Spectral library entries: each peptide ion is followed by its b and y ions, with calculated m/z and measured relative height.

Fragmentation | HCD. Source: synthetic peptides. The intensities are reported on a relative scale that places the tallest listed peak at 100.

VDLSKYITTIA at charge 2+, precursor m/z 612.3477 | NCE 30
[
- 203.139=96 [y2]
- 215.103=75 [b2]
- 272.160=3 [b5++]
- 304.187=8 [y3]
- 328.187=21 [b3]
- 405.234=9 [y4]
- 410.234=4 [b7++]
- 415.219=15 [b4]
- 460.758=7 [b8++]
- 511.282=5 [b9++]
- 543.314=16 [b5]
- 706.377=35 [b6]
- 809.477=7 [y7]
- 819.461=58 [b7]
- 896.509=15 [y8]
- 920.509=31 [b8]
- 1009.593=13 [y9]
- 1021.556=100 [b9]
- 1124.620=7 [y10]
]

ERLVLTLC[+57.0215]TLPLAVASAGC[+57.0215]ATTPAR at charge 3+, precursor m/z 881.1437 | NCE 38
[
- 175.119=100 [y1]
- 246.156=12 [y2]
- 343.209=36 [y3]
- 444.257=18 [y4]
- 498.303=20 [b4]
- 545.304=18 [y5]
- 616.341=28 [y6]
- 712.435=27 [b6]
- 776.372=19 [y7]
- 825.519=25 [b7]
- 833.393=74 [y8]
- 904.431=44 [y9]
- 991.463=61 [y10]
- 1062.500=72 [y11]
- 1086.598=45 [b9]
- 1161.568=36 [y12]
- 1199.682=69 [b10]
- 1232.605=30 [y13]
- 1442.742=35 [y15]
]

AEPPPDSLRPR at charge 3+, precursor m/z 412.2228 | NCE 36
[
- 175.119=26 [y1]
- 201.087=14 [b2]
- 271.182=3 [y4++]
- 272.172=16 [y2]
- 314.698=35 [y5++]
- 372.212=9 [y6++]
- 420.738=100 [y7++]
- 469.264=100 [y8++]
- 517.791=2 [y9++]
- 628.389=11 [y5]
- 743.416=7 [y6]
- 840.469=24 [y7]
- 937.521=3 [y8]
]

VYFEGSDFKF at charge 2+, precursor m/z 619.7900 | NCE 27
[
- 166.086=9 [y1]
- 263.139=51 [b2]
- 294.181=13 [y2]
- 410.207=9 [b3]
- 441.250=13 [y3]
- 488.724=8 [y8++]
- 539.250=3 [b4]
- 556.277=3 [y4]
- 570.256=4 [y9++]
- 643.309=4 [y5]
- 700.330=34 [y6]
- 798.330=2 [b7]
- 829.373=32 [y7]
- 945.399=1 [b8]
- 976.441=100 [y8]
- 1139.504=18 [y9]
]

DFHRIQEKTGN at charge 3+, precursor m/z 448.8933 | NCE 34
[
- 133.061=50 [y1]
- 190.082=15 [y2]
- 263.103=7 [b2]
- 278.635=15 [b4++]
- 291.130=10 [y3]
- 335.177=4 [b5++]
- 399.206=17 [b6++]
- 400.162=10 [b3]
- 419.225=15 [y4]
- 463.728=11 [b7++]
- 473.259=38 [y8++]
- 527.775=9 [b8++]
- 541.789=100 [y9++]
- 548.267=8 [y5]
- 556.263=10 [b4]
- 578.299=5 [b9++]
- 606.810=8 [b10++]
- 615.323=2 [y10++]
- 669.347=3 [b5]
- 676.326=2 [y6]
- 789.410=3 [y7]
- 797.405=2 [b6]
- 926.448=4 [b7]
]

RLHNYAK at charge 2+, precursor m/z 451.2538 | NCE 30
[
- 147.113=100 [y1]
- 218.150=51 [y2]
- 261.151=93 [b4++]
- 270.192=3 [b2]
- 342.682=99 [b5++]
- 378.201=32 [b6++]
- 381.213=28 [y3]
- 407.251=37 [b3]
- 495.256=14 [y4]
- 521.294=61 [b4]
- 632.315=3 [y5]
- 684.358=45 [b5]
- 755.395=89 [b6]
]

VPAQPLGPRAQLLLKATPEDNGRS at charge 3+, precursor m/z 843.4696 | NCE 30
[
- 197.128=20 [b2]
- 268.166=17 [b3]
- 319.172=1 [y3]
- 387.672=7 [y7++]
- 396.224=47 [b4]
- 433.215=38 [y4]
- 438.196=4 [y8++]
- 493.277=1 [b5]
- 537.762=23 [y10++]
- 548.242=9 [y5]
- 558.320=6 [b11++]
- 594.304=6 [y11++]
- 606.361=4 [b6]
- 614.862=16 [b12++]
- 650.846=2 [y12++]
- 663.382=2 [b7]
- 671.404=23 [b13++]
- 677.285=4 [y6]
- 727.946=17 [b14++]
- 774.338=99 [y7]
- 791.993=17 [b15++]
- 827.512=31 [b16++]
- 875.385=49 [y8]
- 878.036=21 [b17++]
- 933.513=5 [y17++]
- 946.422=73 [y9]
- 962.024=9 [y18++]
- 1018.566=6 [y19++]
- 1048.597=4 [b20++]
- 1067.092=100 [y20++]
- 1074.517=26 [y10]
- 1115.632=1 [b11]
- 1131.122=7 [y21++]
- 1166.640=26 [y22++]
- 1187.601=6 [y11]
- 1215.167=6 [y23++]
- 1228.716=4 [b12]
- 1300.686=2 [y12]
- 1341.800=10 [b13]
- 1454.884=10 [b14]
]

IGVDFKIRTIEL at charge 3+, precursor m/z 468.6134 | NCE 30
[
- 132.102=22 [y1]
- 171.113=12 [b2]
- 261.145=3 [y2]
- 270.181=2 [b3]
- 385.208=7 [b4]
- 436.782=6 [y7++]
- 510.316=29 [y8++]
- 515.806=10 [b9++]
- 567.830=20 [y9++]
- 572.348=3 [b10++]
- 617.364=10 [y10++]
- 631.377=15 [y5]
- 636.869=17 [b11++]
- 645.874=100 [y11++]
- 660.372=6 [b6]
- 744.461=30 [y6]
- 872.556=14 [y7]
- 1019.625=5 [y8]
- 1030.604=4 [b9]
- 1134.652=7 [y9]
]

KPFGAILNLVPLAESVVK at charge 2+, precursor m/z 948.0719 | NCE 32
[
- 147.113=20 [y1]
- 226.155=15 [b2]
- 246.181=33 [y2]
- 345.250=8 [y3]
- 373.223=8 [b3]
- 430.245=4 [b4]
- 432.282=23 [y4]
- 477.792=5 [b9++]
- 501.282=20 [b5]
- 527.326=4 [b10++]
- 527.829=3 [y10++]
- 561.324=11 [y5]
- 575.853=5 [b11++]
- 614.366=28 [b6]
- 632.361=11 [y6]
- 667.913=6 [b13++]
- 727.450=16 [b7]
- 732.435=4 [b14++]
- 775.951=6 [b15++]
- 841.493=11 [b8]
- 842.498=89 [y8]
- 884.024=9 [y17++]
- 941.567=23 [y9]
- 954.577=24 [b9]
- 1053.646=100 [b10]
- 1054.651=73 [y10]
- 1168.694=27 [y11]
- 1263.782=8 [b12]
- 1281.778=27 [y12]
- 1334.819=6 [b13]
- 1394.862=8 [y13]
- 1463.862=5 [b14]
- 1465.899=4 [y14]
- 1522.920=8 [y15]
- 1550.894=5 [b15]
- 1649.963=5 [b16]
- 1669.989=6 [y16]
- 1749.031=2 [b17]
]

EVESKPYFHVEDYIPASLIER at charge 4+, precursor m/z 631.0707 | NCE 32
[
- 175.119=13 [y1]
- 229.118=11 [b2]
- 265.668=1 [y4++]
- 304.162=8 [y2]
- 358.161=5 [b3]
- 393.229=83 [y7++]
- 417.246=27 [y3]
- 445.193=4 [b4]
- 530.330=15 [y4]
- 559.269=11 [b9++]
- 573.288=3 [b5]
- 608.803=7 [b10++]
- 617.362=62 [y5]
- 673.325=8 [b11++]
- 688.399=39 [y6]
- 730.838=83 [b12++]
- 785.452=100 [y7]
- 812.370=41 [b13++]
- 868.912=9 [b14++]
- 980.472=2 [b8]
- 1117.531=3 [b9]
- 1216.600=2 [b10]
- 1460.669=1 [b12]
]

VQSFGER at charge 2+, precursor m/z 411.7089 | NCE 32
[
- 175.119=15 [y1]
- 228.134=13 [b2]
- 254.629=2 [y4++]
- 304.162=1 [y2]
- 315.166=2 [b3]
- 361.183=14 [y3]
- 508.251=13 [y4]
- 595.283=100 [y5]
- 723.342=17 [y6]
]

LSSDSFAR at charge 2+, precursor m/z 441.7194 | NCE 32
[
- 175.119=25 [y1]
- 201.123=21 [b2]
- 246.156=6 [y2]
- 298.145=1 [y5++]
- 393.224=7 [y3]
- 480.257=53 [y4]
- 595.283=21 [y5]
- 682.315=85 [y6]
- 769.348=100 [y7]
]

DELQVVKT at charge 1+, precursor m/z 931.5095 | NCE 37
[
- 245.077=100 [b2]
- 248.160=14 [y2]
- 347.229=3 [y3]
- 358.161=46 [b3]
- 446.297=2 [y4]
- 486.219=25 [b4]
- 585.288=9 [b5]
]

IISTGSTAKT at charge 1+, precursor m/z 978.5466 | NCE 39
[
- 227.175=100 [b2]
- 248.160=85 [y2]
- 314.207=26 [b3]
- 319.198=25 [y3]
- 420.245=17 [y4]
- 472.277=6 [b5]
- 507.277=9 [y5]
- 564.299=20 [y6]
- 665.346=8 [y7]
- 752.378=15 [y8]
- 865.463=5 [y9]
]